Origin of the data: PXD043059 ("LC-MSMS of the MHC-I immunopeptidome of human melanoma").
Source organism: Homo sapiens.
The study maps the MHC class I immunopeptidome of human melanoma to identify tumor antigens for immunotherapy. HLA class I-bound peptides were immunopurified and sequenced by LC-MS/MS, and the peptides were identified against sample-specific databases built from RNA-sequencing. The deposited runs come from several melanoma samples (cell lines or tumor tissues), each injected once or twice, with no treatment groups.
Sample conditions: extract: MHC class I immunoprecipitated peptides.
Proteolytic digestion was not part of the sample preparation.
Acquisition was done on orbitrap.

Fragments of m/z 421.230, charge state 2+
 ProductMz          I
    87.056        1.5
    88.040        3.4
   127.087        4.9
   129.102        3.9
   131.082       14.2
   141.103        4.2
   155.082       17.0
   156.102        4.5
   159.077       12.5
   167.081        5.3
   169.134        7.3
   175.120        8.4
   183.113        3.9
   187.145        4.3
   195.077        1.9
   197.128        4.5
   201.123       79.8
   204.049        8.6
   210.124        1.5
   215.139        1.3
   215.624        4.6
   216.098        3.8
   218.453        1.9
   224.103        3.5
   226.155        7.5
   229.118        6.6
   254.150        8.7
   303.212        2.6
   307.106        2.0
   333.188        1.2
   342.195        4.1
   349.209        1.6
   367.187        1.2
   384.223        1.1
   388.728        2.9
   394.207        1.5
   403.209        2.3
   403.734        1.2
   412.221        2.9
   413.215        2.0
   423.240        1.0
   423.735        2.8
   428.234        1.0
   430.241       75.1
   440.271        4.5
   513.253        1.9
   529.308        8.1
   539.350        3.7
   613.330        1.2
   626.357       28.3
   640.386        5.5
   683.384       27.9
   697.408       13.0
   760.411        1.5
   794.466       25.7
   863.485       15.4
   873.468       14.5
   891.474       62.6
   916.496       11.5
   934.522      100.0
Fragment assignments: a2 (131.082), b2 (159.077), y1 (175.120), y4++ (215.624), b3 (216.098), GPV internal (254.150), y3 (333.188), y7++ (342.195), a5 (384.223), b5-H2O (394.207), b5 (412.221), y4-NH3 (413.215), y4 (430.241), y5 (529.308), y6 (626.357), y7 (683.384)
Suggested sequence: SAGPVPSAR
Posterior probability: 99%
Modifications: none | Calculated mass: 840.4454 Da | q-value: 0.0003 | Protein match: Proline-, glutamic acid- and leucine-rich protein 1 (PELP1, Q8IZL8) | Location: 691-699 | Species: Homo sapiens